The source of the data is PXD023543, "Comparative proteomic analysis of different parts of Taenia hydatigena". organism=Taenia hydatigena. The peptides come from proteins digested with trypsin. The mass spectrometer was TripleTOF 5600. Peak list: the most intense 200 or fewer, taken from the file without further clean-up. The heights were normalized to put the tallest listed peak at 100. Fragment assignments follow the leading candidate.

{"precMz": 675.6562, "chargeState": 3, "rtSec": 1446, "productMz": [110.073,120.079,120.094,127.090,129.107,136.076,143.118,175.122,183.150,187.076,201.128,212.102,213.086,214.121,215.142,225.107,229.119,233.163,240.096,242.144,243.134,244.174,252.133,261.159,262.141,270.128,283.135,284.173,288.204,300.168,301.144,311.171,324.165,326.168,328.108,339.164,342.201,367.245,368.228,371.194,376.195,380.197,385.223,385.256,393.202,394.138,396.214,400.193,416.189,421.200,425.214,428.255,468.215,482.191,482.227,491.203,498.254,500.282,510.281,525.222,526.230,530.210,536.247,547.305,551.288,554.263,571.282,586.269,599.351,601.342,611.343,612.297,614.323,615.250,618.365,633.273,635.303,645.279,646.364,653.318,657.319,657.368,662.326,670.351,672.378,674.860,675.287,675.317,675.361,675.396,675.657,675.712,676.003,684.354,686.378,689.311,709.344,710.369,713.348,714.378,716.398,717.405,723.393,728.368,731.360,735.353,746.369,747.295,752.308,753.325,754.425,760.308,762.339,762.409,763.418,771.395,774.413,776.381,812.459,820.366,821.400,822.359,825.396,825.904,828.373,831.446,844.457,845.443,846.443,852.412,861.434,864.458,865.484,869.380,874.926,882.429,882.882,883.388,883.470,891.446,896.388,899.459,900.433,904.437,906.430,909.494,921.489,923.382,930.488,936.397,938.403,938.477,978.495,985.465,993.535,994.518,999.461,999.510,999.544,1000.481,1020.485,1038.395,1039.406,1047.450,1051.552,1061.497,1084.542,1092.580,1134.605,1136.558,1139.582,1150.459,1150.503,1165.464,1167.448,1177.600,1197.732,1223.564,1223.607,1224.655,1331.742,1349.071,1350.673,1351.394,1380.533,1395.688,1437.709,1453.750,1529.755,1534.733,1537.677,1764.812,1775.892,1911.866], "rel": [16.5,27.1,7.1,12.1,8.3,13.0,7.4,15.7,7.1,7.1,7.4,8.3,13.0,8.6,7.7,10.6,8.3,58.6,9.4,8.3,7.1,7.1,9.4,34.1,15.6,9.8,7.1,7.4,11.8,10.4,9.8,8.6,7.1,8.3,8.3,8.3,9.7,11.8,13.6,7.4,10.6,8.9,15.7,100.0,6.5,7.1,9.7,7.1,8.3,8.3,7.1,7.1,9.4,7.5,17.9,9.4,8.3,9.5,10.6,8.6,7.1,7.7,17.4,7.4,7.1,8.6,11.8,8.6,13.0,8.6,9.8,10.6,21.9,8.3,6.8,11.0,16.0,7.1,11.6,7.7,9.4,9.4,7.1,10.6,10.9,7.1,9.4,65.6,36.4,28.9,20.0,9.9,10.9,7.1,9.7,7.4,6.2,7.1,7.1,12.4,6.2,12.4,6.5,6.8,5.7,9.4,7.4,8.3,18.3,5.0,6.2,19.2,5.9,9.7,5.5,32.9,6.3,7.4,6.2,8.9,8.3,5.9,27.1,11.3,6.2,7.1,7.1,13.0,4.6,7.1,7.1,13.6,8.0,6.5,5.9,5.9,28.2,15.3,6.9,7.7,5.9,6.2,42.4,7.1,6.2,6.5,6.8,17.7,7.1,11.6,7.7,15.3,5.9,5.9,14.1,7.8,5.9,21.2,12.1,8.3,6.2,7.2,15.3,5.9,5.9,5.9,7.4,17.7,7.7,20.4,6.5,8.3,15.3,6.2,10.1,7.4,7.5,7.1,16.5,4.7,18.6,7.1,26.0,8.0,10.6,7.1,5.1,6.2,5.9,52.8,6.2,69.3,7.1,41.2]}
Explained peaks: 175.122 y1 +R, 288.204 y2 +I, 385.256 y3 +P, 500.282 y4 +D, 599.351 y5 +V, 714.378 y6 +D, 771.395 y7 +G, 900.433 y8 +E, 999.510 y9 +V, 1136.558 y10 +H, 1223.607 y11 +S, 612.297 y11++, 1437.709 y13 +DV, 1534.733 y14 +P, 825.396 y15++ +D, 1764.812 y16 +D, 1911.866 y17 +F, 261.159 b2 +IF, 869.380 b16++, 367.245 y3-H2O, 368.228 y3-NH3, 882.429 y8-H2O, 653.318 y12-NH3++, 554.263 b10-H2O++, 233.163 a2, 675.657 precursor+++, 213.086 internal-DP, 229.119 internal-VE, 324.165 internal-VSH, 536.247 internal-PDVSH, 110.073 imm H, 120.079 imm F, 825.904 y15++ 13C
Interpretation: IFDDPDVSHVEGDVDPIR 99%
Mods: none
Chemical formula: C88H133N23O32
Calculated monoisotopic mass: 2023.9487 Da
Explained intensity: 33%
Protein match: Obg-like ATPase 1 (TASK_LOCUS1553, A0A0R3VVW6)